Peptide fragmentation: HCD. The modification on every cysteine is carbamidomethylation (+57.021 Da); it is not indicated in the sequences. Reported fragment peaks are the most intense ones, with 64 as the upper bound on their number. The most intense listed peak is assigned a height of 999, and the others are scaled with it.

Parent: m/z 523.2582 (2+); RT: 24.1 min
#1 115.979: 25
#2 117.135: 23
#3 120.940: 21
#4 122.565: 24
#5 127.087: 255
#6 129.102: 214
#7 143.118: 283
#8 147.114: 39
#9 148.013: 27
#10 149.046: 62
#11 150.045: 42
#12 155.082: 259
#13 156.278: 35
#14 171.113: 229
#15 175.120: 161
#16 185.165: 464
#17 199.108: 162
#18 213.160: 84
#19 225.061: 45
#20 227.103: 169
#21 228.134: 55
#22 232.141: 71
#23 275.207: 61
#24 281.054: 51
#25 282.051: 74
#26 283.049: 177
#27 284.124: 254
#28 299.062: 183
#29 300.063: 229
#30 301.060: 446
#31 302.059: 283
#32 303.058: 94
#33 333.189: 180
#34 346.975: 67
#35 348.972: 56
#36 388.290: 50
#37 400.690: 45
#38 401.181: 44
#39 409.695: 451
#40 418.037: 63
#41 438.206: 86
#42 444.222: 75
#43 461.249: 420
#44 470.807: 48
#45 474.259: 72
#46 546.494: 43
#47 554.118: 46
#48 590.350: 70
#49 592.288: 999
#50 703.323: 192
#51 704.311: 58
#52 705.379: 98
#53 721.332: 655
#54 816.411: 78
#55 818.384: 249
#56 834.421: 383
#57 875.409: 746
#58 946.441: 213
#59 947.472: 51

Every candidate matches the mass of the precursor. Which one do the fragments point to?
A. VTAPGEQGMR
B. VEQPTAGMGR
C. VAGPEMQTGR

VAGPEMQTGR (C). b and y ions matched: 2 for A, 4 for B and 13 for C.

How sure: 99%
Assignments:
127.087,int. GP-CO
143.118,a2
155.082,int. GP
171.113,b2
175.120,y1
199.108,int. PE-CO
227.103,int. PE
228.134,b3
232.141,y2
284.124,int. GPE
333.189,y3
400.690,y7-H2O++
401.181,y7-NH3++
409.695,y7++
438.206,y8++
444.222,y4-NH3
461.249,y4
592.288,y5
703.323,y6-H2O
704.311,y6-NH3
721.332,y6
818.384,y7
875.409,y8
946.441,y9